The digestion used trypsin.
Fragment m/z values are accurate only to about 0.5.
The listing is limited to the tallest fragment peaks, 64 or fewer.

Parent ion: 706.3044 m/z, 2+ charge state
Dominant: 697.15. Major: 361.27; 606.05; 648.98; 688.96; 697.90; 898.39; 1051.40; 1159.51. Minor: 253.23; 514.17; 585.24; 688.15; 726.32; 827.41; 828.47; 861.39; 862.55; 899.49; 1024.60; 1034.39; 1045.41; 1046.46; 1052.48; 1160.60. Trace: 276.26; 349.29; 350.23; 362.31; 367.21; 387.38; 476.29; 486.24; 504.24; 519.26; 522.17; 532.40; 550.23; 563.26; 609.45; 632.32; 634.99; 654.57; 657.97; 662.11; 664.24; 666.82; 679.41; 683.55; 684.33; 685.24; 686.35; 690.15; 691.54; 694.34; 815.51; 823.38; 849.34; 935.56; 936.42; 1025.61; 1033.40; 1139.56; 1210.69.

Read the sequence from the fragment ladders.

The uncharged mass of the precursor at m/z 706.3044 (2+) is 1410.594 Da.

y series, reading in from the C-terminus, initial value water plus a proton (19.018):
y2 361.27: +342.25 = tentatively R + W, order unknown
y3 476.29: +115.02 = D
y4 563.26: +86.97 = S
y5 726.32: +163.06 = Y
y6 827.41: +101.09 = T
y7 898.39: +70.98 = A
y8 1045.41: +147.02 = F
y9 1159.51: +114.10 = N
The last y ion falls 252.09 short of MH+, which corresponds to tentatively D + H, order unknown

Stepping through the b ions from the N-terminus, beginning from a proton (1.007):
b2 253.23: +252.22 = tentatively D + H, order unknown
b3 367.21: +113.98 = N
b4 514.17: +146.96 = F
b5 585.24: +71.07 = A
b6 686.35: +101.11 = T
b7 849.34: +162.99 = Y
b8 936.42: +87.08 = S
b9 1051.40: +114.98 = D
Gap from the last b ion to MH+ - H2O: 342.19 = tentatively R + W, order unknown

What the steps support is <252.22>NFATYSD<342.25>; they leave the rest open.

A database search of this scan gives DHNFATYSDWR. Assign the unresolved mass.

Gap 252.22 -> DH (252.086)
Gap 342.25 -> WR (342.180)
The peptide's calculated mass is 1410.595 Da.

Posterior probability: 0.99
Fragment assignments:
  253.23 b2
  350.23 b3-NH3
  361.27 y2
  362.31 y2 13C
  367.21 b3
  476.29 y3
  486.24 a4
  514.17 b4
  563.26 y4
  585.24 b5
  648.98 y10++
  686.35 b6
  697.15 prec-H2O++
  726.32 y5
  827.41 y6
  828.47 y6 13C
  849.34 b7
  898.39 y7
  899.49 y7 13C
  936.42 b8
  1033.40 b9-H2O
  1034.39 b9-NH3
  1045.41 y8
  1046.46 y8 13C
  1051.40 b9
  1052.48 b9 13C
  1159.51 y9
  1160.60 y9 13C